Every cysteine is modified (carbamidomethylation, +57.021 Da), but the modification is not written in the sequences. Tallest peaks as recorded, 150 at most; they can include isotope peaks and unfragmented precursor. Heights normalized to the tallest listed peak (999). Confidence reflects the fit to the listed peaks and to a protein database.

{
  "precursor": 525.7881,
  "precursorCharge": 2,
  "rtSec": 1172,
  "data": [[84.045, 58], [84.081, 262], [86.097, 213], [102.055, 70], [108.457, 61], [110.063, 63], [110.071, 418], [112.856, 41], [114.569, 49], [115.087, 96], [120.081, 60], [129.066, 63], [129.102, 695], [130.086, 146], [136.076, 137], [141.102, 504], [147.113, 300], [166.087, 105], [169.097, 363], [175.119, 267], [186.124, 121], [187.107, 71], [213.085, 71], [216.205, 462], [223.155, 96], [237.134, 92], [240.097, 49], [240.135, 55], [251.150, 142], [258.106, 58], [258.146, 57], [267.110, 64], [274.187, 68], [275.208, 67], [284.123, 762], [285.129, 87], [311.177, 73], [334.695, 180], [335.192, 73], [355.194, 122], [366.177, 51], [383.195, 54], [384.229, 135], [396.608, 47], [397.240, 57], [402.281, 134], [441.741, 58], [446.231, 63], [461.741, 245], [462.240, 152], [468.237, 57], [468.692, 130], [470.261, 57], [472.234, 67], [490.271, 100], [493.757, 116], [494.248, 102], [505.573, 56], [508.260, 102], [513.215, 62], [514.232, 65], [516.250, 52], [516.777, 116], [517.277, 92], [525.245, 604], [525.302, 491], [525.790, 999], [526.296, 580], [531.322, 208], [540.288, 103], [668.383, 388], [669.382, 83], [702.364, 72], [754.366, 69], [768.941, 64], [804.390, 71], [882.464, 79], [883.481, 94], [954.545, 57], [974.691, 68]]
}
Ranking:
1. (+26.02)-AADVHEVRK: 65%
2. none of these: 35%
Neutral mass: 1049.562 Da
What each peak is:
147.113 y1
402.281 y3
531.322 y4
668.383 y5
334.695 y5 2+
384.229 y6 2+
882.464 y7
441.741 y7 2+
169.097 b2
284.123 b3
383.195 b4
129.102 y1-H2O
130.086 y1-NH3
141.102 a2
355.194 a4
516.777 precursor-H2O 2+
525.790 precursor 2+
366.177 internal VHE
84.045 immonium E-H2O
84.081 immonium K-NH3
102.055 immonium E
110.071 immonium H
285.129 b3 isotope
517.277 precursor-H2O 2+ isotope
526.296 precursor 2+ isotope
669.382 y5 isotope

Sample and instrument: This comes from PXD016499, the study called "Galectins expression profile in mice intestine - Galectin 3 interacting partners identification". This one is from Mus musculus. Sample conditions: strain: C57BL/6; material: jejunum enterocytes. The sample was digested using trypsin. Dissociation method: HCD.